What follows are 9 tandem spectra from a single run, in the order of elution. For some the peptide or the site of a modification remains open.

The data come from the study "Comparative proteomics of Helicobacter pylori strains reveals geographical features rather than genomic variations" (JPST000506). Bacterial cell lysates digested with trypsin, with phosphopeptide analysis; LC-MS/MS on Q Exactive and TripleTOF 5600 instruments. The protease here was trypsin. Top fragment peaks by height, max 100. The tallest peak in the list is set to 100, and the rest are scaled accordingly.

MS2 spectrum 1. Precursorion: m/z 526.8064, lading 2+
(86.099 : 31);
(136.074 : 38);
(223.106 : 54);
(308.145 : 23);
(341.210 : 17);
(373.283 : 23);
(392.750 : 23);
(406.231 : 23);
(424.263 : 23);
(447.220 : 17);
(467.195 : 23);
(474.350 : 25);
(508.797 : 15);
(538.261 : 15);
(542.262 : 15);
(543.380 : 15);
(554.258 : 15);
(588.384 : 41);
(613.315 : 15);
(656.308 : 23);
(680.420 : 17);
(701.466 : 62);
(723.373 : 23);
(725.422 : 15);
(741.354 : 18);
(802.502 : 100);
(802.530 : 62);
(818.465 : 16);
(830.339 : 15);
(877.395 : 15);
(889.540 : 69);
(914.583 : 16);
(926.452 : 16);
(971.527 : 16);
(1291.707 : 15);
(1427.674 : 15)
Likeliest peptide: YSTLNTLIK - very low; or YSTLTNLIK - very low
Ions assigned (best match):
  86.099 Imm-L/I
  136.074 Imm-Y
  223.106 a2
  373.283 y3
  392.750 y7-H2O(2+)
  447.220 b4-H2O
  701.466 y6
  802.502 y7
  889.540 y8

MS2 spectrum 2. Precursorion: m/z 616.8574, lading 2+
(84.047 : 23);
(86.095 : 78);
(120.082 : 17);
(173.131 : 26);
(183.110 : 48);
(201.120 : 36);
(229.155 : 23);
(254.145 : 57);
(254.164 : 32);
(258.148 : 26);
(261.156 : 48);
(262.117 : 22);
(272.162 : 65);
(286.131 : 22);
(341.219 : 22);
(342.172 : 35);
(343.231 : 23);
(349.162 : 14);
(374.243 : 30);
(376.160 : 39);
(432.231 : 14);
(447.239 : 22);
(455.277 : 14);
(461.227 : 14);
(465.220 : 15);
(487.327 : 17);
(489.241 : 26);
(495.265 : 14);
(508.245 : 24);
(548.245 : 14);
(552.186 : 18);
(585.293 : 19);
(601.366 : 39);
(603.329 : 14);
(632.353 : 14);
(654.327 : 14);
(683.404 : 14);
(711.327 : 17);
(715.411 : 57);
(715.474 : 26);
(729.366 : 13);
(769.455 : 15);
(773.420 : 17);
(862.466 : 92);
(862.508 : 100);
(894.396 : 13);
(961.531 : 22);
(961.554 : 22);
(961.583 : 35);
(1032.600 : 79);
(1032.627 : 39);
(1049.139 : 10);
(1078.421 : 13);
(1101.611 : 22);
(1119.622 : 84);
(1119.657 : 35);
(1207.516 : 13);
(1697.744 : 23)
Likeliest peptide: ISAVFNNILNK - very high
PTMs: none
Calculated monoisotopic mass: 1231.6925 Da
Explained intensity: 50%
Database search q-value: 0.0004
Ions assigned:
  86.095 Imm-L/I
  120.082 Imm-F
  173.131 a2
  183.110 b2-H2O
  201.120 b2
  258.148 int. SAV
  261.156 y2
  272.162 b3
  341.219 int. NIL
  374.243 y3
  376.160 int. FNN
  487.327 y4
  601.366 y5
  632.353 b6
  715.411 y6
  729.366 b7-NH3
  862.466 y7
  961.554 y8
  1032.600 y9
  1101.611 y10-H2O
  1119.622 y10

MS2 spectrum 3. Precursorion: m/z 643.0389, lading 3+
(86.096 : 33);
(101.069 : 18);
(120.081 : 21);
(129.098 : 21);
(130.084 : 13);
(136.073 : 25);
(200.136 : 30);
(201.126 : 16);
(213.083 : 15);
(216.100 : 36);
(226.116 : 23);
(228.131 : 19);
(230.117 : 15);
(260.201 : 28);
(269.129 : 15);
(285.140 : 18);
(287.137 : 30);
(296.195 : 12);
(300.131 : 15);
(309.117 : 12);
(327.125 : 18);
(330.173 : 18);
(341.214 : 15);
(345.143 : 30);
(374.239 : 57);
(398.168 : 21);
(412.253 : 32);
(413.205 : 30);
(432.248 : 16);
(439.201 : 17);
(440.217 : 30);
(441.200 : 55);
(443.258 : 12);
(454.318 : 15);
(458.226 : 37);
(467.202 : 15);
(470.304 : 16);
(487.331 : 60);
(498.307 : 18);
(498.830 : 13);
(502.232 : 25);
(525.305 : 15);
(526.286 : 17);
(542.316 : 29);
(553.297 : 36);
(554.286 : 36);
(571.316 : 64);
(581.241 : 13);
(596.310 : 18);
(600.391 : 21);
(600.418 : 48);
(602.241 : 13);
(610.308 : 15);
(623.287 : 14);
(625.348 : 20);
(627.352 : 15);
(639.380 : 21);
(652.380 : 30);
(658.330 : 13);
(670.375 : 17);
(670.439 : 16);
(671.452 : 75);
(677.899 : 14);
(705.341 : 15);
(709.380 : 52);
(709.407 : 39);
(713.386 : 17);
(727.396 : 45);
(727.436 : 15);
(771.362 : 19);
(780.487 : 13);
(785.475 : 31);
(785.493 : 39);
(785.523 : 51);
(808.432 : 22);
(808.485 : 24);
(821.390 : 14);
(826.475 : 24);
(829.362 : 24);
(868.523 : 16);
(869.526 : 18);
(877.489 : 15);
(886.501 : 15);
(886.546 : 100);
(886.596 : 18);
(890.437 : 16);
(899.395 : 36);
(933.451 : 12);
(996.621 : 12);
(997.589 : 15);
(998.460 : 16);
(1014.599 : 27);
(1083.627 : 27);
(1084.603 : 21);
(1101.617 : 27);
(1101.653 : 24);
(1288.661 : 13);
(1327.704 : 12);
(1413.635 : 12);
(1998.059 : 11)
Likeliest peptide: QTDLIVGVSQTNAIINIK - very high
PTMs: none
Calculated monoisotopic mass: 1926.0786 Da
Explained intensity: 51%
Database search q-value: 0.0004
Ions assigned:
  86.096 Imm-L/I
  130.084 y1-NH3
  213.083 b2-NH3
  216.100 int. SQ
  230.117 b2
  260.201 y2
  269.129 int. TNA-H2O
  287.137 int. TNA
  327.125 b3-H2O
  345.143 b3
  374.239 y3
  440.217 b4-H2O
  441.200 b4-NH3
  458.226 b4
  470.304 y4-NH3
  487.331 y4
  542.316 y10-H2O(2+)
  553.297 b5-H2O
  554.286 b5-NH3
  571.316 b5
  600.418 y5
  652.380 b6-H2O
  670.375 b6
  671.452 y6
  709.380 b7-H2O
  727.396 b7
  785.493 y7
  826.475 b8
  868.523 y8-H2O
  869.526 y8-NH3
  886.546 y8
  997.589 y9-NH3
  1014.599 y9
  1083.627 y10-H2O
  1084.603 y10-NH3
  1101.617 y10
  1327.704 b13

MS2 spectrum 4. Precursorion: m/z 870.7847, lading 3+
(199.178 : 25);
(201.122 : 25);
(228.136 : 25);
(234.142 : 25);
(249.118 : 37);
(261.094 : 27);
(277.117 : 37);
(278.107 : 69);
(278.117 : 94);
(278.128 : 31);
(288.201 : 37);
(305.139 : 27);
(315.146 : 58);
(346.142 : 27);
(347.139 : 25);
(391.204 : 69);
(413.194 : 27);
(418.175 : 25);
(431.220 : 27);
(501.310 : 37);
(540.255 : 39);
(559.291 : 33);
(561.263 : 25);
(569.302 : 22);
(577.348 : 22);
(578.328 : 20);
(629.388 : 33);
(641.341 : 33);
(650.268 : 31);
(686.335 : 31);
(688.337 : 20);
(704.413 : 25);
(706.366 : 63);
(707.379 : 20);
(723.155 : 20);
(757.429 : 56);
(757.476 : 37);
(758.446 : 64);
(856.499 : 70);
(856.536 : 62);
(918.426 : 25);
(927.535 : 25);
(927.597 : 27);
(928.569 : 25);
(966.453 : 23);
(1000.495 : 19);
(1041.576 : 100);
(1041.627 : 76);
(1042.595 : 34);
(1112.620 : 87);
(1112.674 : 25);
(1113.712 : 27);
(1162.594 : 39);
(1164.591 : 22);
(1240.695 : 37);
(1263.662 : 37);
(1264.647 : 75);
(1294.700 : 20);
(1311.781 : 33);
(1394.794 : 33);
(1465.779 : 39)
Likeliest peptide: YNILAQSGSFAM(ox)AQANAVQQNVLR - high
PTMs: oxidation on M12
Calculated monoisotopic mass: 2609.3020 Da
Explained intensity: 31%
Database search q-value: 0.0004
Ions assigned:
  278.117 b2
  288.201 y2
  347.139 int. M(ox)AQ
  391.204 b3
  418.175 int. AM(ox)AQ
  501.310 y4
  757.429 y6
  856.499 y7
  927.535 y8
  1041.576 y9
  1112.620 y10
  1240.695 y11
  1294.700 y12-NH3
  1465.779 y14-CH4SO

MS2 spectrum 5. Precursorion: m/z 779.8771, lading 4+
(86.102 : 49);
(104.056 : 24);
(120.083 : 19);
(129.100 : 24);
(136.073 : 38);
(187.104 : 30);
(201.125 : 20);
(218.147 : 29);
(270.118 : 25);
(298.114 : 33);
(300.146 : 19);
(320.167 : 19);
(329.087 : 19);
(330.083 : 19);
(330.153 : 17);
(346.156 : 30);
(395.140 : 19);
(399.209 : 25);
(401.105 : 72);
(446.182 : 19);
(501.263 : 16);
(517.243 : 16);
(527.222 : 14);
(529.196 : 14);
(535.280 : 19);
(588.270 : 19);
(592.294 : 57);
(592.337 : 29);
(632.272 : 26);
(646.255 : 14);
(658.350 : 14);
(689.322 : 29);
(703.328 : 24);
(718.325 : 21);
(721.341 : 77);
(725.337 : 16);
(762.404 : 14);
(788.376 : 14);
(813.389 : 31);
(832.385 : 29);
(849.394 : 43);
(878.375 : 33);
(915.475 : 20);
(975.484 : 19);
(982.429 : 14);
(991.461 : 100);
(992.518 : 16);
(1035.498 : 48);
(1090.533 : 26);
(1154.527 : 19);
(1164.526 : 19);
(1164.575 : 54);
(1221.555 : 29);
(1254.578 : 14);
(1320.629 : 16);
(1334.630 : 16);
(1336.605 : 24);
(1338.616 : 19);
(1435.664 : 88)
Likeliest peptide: VDMVIFRENSEDIYAGIEWQEGSTEAK - high
PTMs: none
Calculated monoisotopic mass: 3115.4444 Da
Explained intensity: 33%
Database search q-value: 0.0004
Ions assigned:
  120.083 Imm-F
  136.073 Imm-Y
  201.125 y2-NH3
  218.147 y2
  535.280 y5
  592.294 y6
  703.328 y13(2+)
  718.325 b12(2+)
  721.341 y7
  832.385 y15-H2O(2+)
  849.394 y8
  1164.526 y10
  1254.578 b21-NH3(2+)
  1320.629 b11
  1334.630 y12
  1336.605 y23(2+)
  1435.664 b12

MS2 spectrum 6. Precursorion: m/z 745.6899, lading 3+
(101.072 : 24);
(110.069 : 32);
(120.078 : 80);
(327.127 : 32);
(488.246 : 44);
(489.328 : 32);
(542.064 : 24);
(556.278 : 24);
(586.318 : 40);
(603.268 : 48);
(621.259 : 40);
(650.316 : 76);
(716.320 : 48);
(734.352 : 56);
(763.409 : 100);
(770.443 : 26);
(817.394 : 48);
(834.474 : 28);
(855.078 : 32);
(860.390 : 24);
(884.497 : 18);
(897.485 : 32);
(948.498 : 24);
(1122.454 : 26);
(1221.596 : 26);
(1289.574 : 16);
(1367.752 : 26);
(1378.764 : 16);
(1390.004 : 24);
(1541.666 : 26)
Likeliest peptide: TGTVM(ox)DIFGDSFNAINEM(ox)IK - high
PTMs: oxidation on M5 and oxidation on M18
Calculated monoisotopic mass: 2234.0235 Da
Explained intensity: 43%
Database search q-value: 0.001
Ions assigned:
  120.078 Imm-F
  621.259 b6
  650.316 y5
  716.320 b7-H2O
  734.352 b7
  763.409 y6
  770.443 y7-CH4SO
  884.497 y8-CH4SO
  948.498 y8

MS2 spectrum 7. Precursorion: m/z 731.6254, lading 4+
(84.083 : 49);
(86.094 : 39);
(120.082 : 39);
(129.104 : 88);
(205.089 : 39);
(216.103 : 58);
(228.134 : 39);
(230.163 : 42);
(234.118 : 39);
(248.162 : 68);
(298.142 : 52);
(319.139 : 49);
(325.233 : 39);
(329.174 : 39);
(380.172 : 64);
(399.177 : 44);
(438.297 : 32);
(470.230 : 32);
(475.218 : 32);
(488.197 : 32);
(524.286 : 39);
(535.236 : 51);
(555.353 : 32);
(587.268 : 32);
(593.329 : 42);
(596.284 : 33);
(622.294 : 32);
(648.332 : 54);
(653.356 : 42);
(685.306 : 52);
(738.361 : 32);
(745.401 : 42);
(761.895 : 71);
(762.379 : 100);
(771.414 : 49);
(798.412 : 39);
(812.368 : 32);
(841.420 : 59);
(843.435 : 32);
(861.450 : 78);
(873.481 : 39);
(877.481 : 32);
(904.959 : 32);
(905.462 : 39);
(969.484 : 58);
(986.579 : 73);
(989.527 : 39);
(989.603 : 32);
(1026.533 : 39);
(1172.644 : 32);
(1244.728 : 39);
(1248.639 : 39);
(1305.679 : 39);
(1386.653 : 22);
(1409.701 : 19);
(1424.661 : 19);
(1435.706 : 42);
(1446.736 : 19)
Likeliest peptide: SQDSLKTLLEGASASMDSLKVNLGDDTK - high
PTMs: none
Calculated monoisotopic mass: 2922.4492 Da
Explained intensity: 20%
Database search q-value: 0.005
Ions assigned:
  86.094 Imm-L/I
  129.104 y1-H2O
  248.162 y2
  535.236 y5
  648.332 y6
  798.412 y23(3+)
  843.435 y8-H2O
  873.481 b8
  989.527 y9
  1409.701 y27-H2O(2+)
  1435.706 y13

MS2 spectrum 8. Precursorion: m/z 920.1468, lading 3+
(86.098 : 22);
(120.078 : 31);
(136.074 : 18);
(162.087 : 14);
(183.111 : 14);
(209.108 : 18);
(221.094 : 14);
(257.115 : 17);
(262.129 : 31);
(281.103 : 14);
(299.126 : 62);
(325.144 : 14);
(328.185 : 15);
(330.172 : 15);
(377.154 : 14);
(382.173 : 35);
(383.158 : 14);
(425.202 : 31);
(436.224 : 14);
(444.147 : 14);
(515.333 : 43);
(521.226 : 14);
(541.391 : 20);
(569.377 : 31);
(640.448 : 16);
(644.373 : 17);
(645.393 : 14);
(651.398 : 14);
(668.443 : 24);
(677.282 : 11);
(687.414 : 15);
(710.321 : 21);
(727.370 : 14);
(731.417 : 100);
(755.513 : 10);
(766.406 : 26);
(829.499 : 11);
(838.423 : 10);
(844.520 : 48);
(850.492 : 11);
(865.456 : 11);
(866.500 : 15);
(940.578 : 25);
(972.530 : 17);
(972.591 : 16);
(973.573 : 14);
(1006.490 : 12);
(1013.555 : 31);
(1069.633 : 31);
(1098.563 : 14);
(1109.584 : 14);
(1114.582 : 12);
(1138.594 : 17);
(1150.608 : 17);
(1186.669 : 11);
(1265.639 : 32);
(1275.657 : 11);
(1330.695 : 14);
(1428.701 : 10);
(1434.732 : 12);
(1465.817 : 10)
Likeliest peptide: RILSVVSGQEFNYDGDIVDLLYDK - high
PTMs: none
Calculated monoisotopic mass: 2757.3861 Da
Explained intensity: 24%
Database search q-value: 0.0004
Ions assigned:
  86.098 Imm-L/I
  120.078 Imm-F
  136.074 Imm-Y
  328.185 int. DIV
  425.202 y3
  569.377 b5
  640.448 a6
  668.443 b6
  766.406 y6
  865.456 y7
  1150.608 y10
  1265.639 y11
  1330.695 b12
  1428.701 y12

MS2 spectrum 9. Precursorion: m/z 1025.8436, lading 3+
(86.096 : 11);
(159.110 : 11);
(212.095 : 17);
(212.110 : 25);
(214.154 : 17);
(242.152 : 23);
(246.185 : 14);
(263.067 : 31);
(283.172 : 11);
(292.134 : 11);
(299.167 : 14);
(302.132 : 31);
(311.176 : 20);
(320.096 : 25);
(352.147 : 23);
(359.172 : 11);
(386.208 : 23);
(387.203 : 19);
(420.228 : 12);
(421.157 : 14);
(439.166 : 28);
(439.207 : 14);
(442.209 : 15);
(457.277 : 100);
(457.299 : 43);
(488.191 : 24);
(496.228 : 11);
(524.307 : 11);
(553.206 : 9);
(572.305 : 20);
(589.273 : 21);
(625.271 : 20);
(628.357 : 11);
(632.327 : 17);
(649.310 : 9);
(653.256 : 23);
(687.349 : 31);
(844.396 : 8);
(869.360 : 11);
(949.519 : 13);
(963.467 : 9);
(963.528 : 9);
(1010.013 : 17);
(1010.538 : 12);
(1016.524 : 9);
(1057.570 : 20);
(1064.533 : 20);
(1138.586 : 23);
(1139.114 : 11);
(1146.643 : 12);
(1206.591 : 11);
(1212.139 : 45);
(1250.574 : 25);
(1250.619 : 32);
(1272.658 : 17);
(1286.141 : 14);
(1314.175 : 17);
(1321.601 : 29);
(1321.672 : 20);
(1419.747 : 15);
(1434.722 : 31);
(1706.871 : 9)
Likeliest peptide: SVDM(ox)GFFSGIQLAGETFQSTLRDDPNVK - high
PTMs: oxidation on M4
Calculated monoisotopic mass: 3074.4655 Da
Explained intensity: 33%
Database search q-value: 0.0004
Ions assigned:
  86.096 Imm-L/I
  159.110 a2
  242.152 int. LAG
  246.185 y2
  302.132 b3
  386.208 int. SGIQ
  457.277 y4
  572.305 y5
  625.271 a6
  653.256 b6
  869.360 b8-H2O
  1010.013 y18(2+)
  1057.570 y9
  1138.586 y21(2+)
  1272.658 y11
  1314.175 y24(2+)
  1419.747 y12